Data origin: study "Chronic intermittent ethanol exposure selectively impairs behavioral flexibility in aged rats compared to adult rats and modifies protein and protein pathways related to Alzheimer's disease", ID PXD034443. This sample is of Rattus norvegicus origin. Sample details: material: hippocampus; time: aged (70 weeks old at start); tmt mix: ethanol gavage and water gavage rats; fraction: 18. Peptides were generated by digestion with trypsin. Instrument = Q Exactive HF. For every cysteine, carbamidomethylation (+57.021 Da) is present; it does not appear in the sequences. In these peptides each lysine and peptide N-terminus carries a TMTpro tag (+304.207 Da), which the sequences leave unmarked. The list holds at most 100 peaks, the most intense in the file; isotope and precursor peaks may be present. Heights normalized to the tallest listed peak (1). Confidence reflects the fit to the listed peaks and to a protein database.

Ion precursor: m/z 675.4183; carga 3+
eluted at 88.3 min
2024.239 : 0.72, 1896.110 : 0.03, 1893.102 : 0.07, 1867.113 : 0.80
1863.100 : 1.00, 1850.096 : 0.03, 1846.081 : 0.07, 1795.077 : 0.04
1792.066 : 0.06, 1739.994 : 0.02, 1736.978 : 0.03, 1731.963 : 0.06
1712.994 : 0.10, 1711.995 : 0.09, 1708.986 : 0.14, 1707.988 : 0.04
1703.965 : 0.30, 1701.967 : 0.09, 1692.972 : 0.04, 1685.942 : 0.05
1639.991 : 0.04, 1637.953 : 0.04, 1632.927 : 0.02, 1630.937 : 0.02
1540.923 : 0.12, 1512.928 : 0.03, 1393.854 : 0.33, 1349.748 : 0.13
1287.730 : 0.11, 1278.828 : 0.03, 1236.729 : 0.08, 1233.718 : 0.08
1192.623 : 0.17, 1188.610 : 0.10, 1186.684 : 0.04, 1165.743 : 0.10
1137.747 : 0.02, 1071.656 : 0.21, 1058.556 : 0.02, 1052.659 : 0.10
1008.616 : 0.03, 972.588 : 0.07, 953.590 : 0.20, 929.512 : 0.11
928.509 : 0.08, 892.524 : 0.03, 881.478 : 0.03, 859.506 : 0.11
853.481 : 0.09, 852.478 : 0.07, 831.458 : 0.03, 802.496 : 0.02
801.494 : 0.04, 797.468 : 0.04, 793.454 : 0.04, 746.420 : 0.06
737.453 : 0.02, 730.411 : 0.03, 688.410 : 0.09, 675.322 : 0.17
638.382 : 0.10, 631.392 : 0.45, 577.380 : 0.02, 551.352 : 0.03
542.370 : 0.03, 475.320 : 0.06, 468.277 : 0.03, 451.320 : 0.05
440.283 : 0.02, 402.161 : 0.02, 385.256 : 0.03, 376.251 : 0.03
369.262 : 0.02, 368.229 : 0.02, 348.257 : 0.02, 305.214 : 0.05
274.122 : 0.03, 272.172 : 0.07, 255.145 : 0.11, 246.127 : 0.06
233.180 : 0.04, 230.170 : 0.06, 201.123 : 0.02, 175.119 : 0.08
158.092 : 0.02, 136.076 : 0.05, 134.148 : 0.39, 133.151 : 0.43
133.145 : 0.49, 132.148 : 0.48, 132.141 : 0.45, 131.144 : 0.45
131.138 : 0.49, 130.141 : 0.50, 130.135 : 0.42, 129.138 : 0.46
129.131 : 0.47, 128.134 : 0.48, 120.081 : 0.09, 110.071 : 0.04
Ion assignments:
- 175.12: y1 +R
- 272.17: y2 +P
- 385.26: y3 +L
- 631.39: y5 +FV
- 746.42: y6 +D
- 859.51: y7 +L
- 972.59: y8 +I
- 1071.66: y9 +V
- 1186.68: y10 +D
- 1287.73: y11 +T
- 369.26: b1^2 +K
- 953.59: b3 +TD
- 1052.66: b4 +V
- 1165.74: b5 +I
- 1278.83: b6 +L
- 1393.85: b7 +D
- 1540.92: b8 +F
- 1639.99: b9 +V
- 158.09: y1-17
- 255.15: y2-17
- 368.23: y3-17
- 1137.75: a5
- 1512.93: a8
- 2024.24: precursor
- 120.08: F immonium
- 305.21: whole tag
- 128.13: reporter
- 129.13: reporter
- 129.14: reporter
- 130.14: reporter
- 130.14: reporter
- 131.14: reporter
- 131.14: reporter
- 132.14: reporter
- 132.15: reporter
- 133.15: reporter
- 133.15: reporter
- 134.15: reporter
First choice: KTDVILDFVLPR [secure, 99%]
Mods: only the fixed ones; Monoisotopic mass: 2023.2327 Da; Share of listed intensity explained: 62%; Bond coverage: 11 of 11; Precursor neutral mass: 2023.233 Da; Residues whose order the peaks leave open: none